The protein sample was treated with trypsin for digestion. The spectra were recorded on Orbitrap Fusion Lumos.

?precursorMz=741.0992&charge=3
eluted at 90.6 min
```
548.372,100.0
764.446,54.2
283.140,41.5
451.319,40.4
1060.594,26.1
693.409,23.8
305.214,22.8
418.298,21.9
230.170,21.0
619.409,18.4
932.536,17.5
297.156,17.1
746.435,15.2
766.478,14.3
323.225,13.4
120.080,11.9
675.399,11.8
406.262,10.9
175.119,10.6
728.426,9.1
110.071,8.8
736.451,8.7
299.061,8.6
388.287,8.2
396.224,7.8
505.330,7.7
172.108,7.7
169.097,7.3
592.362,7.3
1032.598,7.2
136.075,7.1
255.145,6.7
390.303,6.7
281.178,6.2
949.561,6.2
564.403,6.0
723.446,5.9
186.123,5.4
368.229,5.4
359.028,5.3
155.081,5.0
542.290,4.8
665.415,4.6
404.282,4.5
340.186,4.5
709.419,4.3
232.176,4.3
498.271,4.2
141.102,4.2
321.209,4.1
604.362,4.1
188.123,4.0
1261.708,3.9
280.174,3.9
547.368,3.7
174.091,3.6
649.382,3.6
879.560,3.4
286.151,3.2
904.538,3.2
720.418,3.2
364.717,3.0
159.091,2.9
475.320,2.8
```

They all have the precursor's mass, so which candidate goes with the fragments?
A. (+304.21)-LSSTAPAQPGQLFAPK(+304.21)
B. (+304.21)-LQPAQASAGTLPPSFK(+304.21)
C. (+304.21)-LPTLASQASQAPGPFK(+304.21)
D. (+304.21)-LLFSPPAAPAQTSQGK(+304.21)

(+304.21)-LSSTAPAQPGQLFAPK(+304.21), labeled A. b and y ion matches: 12 for A, 2 for B, 2 for C and 3 for D.

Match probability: 0.99
Peak labels: 451.32: y(1), 548.37: y(2), 619.41: y(3), 766.48: y(4), 879.56: y(5), 418.30: b(1), 505.33: b(2), 592.36: b(3), 693.41: b(4), 764.45: b(5), 932.54: b(7), 1060.59: b(8), 675.40: b(4)-H2O, 746.44: b(5)-H2O, 390.30: a(1), 665.42: a(4), 736.45: a(5), 904.54: a(7), 1032.60: a(8), 141.10: int. AP-CO, 155.08: int. PG, 169.10: int. AP, 283.14: int. QPG, 297.16: int. PAQ, 396.22: int. PGQL, 120.08: imm F, 305.21: intact tag